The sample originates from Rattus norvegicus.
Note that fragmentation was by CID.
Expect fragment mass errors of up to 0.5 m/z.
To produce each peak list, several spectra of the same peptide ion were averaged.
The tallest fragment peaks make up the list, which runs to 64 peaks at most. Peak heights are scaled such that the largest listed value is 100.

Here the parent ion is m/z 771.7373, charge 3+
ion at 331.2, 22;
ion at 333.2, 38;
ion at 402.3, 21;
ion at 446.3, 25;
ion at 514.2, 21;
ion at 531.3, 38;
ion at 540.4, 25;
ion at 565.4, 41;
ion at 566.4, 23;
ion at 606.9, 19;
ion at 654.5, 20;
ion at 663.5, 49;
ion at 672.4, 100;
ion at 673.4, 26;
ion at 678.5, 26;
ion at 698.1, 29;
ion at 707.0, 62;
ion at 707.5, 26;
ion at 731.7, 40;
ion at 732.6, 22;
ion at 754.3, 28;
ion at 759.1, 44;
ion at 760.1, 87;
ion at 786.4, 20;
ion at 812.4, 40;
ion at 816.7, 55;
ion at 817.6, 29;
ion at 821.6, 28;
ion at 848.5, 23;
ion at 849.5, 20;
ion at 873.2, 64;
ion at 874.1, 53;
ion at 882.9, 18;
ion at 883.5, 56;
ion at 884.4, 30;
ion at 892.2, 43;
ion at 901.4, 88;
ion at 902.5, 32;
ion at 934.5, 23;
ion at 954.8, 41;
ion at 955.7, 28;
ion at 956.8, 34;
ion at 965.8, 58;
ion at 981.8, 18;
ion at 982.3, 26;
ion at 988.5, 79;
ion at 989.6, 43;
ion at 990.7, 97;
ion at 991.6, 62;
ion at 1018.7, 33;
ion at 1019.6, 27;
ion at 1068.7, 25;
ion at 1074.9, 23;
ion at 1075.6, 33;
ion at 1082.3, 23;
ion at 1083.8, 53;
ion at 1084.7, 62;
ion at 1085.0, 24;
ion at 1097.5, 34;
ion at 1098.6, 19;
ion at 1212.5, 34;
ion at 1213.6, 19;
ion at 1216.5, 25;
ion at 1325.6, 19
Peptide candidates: {"QVGVFPALATLDLSDNPELGEK": 0.99}
Chemical formula: C103H165N25O35; Calculated mass: 2312.1900 Da; Bonds covered: 11 of 21; Protein: Monocyte differentiation antigen CD14 (Cd14, Q63691); Protein positions: 191-212; Protein's organism: Rattus norvegicus; Residues the ladder does not order: Q1-V4, P6-A9, T10-L11, P17-E18, G20-K22
Ions assigned:
333.2  y3+ +GEK
446.3  y4+ +L
672.4  y6+ +PE
786.4  y7+ +N
901.4  y8+ +D
988.5  y9+ +S
1216.5  y11+ +DL
892.2  y17++
965.8  y18++ +F
531.3  b5+
883.5  b9+
606.9  b12++ +TLD
1325.6  b13+ +L
663.5  b13++
707.0  b14++ +S
821.6  b16++ +DN
934.5  b18++ +PE
514.2  b5-NH3+
540.4  b11-H2O++
654.5  b13-H2O++
698.1  b14-H2O++
812.4  b8+ or b16-H2O++
673.4  y6+ 13C
884.4  b9+ 13C
902.5  y8+ 13C
989.6  y9+ 13C